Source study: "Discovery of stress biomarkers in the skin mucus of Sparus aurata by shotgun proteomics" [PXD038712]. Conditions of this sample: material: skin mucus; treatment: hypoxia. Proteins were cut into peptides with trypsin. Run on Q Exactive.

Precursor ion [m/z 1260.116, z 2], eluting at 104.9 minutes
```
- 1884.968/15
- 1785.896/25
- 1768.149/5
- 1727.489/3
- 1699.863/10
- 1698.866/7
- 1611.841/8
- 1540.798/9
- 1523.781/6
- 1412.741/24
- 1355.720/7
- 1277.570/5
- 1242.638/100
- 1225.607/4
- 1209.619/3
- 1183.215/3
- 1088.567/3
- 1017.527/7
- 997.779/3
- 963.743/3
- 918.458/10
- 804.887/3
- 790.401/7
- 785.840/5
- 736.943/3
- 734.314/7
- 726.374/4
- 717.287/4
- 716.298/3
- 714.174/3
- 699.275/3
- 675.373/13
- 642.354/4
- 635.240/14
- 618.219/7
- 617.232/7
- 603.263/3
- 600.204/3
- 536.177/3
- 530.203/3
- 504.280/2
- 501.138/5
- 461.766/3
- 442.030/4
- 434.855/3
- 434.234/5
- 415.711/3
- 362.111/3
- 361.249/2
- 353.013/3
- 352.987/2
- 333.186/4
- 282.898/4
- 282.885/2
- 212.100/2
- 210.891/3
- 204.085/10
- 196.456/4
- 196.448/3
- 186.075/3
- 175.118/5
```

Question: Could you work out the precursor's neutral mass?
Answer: The value is 2518.217 Da, the product of (m/z − 1.00728) and 2.

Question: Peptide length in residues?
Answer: Its length is 25 residues.

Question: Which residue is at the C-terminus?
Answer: Arginine, symbol R.

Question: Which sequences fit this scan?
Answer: SSC(+57.02)SNVVSSAQGLPGAVQDQLTSAR 0.99

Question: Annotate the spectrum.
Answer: y1 = 175.118, y3 = 333.186, int. C(+57.02)SN = 362.111, y4 = 434.234, b5 = 536.177, b6-H2O = 617.232, b6-NH3 = 618.219, b6 = 635.240, y6 = 675.373, b7-H2O = 716.298, b7-NH3 = 717.287, b7 = 734.314, y7 = 790.401, y8 = 918.458, y9 = 1017.527, y10 = 1088.567, y12-NH3 = 1225.607, y12 = 1242.638, b13 = 1277.570, y13 = 1355.720, y14 = 1412.741, y15-NH3 = 1523.781, y15 = 1540.798, y16 = 1611.841, y17 = 1698.866, y17 isotope = 1699.863, y18 = 1785.896, y19 = 1884.968